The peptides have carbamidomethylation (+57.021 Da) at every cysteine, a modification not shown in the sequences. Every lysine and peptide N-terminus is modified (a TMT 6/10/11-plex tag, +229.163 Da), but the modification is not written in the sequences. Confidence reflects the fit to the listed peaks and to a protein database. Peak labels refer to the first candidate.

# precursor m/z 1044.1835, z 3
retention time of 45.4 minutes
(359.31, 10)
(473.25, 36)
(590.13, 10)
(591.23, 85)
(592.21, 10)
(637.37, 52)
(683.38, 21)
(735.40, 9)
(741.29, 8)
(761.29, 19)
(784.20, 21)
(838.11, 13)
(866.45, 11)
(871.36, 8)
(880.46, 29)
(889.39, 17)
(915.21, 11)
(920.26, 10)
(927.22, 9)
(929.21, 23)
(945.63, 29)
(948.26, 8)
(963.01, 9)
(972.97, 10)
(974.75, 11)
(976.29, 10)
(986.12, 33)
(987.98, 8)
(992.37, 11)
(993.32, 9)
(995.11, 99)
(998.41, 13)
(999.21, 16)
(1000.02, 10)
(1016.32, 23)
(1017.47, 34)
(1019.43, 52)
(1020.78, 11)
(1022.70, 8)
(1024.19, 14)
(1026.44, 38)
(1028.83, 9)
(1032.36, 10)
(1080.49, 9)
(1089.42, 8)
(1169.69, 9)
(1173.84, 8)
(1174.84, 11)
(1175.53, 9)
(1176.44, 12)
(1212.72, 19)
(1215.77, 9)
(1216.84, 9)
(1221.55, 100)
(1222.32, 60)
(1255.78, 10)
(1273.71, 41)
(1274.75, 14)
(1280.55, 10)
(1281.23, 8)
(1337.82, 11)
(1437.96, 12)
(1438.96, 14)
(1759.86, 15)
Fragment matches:
- y2 +PK, 473.25
- y4 +PL, 683.38
- y10, 1273.71
- y10 2+, 637.37
- y20 2+, 1221.55
- b15 2+, 1026.44
- b18 2+ +SHA, 1173.84
- y20-H2O 2+, 1212.72
- y22-H3PO4 2+, 1337.82
- b3-H3PO4, 591.23
- b7-H3PO4, 1019.43
- b13-H3PO4, 1759.86
- b13-H3PO4 2+, 880.46
- b15-H2O 2+, 1017.47
- b19-H3PO4 2+, 1175.53
- b21-H3PO4 2+, 1280.55
- b11 2+ or b19-H3PO4 3+, 784.20
- b13 2+ or b14-H3PO4 2+, 929.21
- b3-H3PO4 iso1, 592.21
- y10 iso1, 1274.75
Candidates:
1) EYS[Phospho]PPYAPSHQQYPPSHATPLPK - 95%
2) EYSPPYAPS[Phospho]HQQYPPSHATPLPK - 5%
The doubt is over which residue is modified.
Chemical formula: C136[13C]8H211N32[15N]2O42P; Calculated mass: 3129.5367 Da; Matched intensity: 49%; Backbone bonds with an ion: 6 of 22; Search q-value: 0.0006; From protein: Zinc finger CCCH domain-containing protein 4 (ZC3H4, Q9UPT8); Neutral mass: 3129.529 Da; Order taken from the database: E1-S3, P4-Y13, S16-A18, P20-L21, P22-K23

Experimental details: Organism(s): Homo sapiens. Digestion enzyme: trypsin. MS2 spectra: CID, acquired on Orbitrap Fusion Lumos. MS2 resolution: low (0.5 m/z tolerance).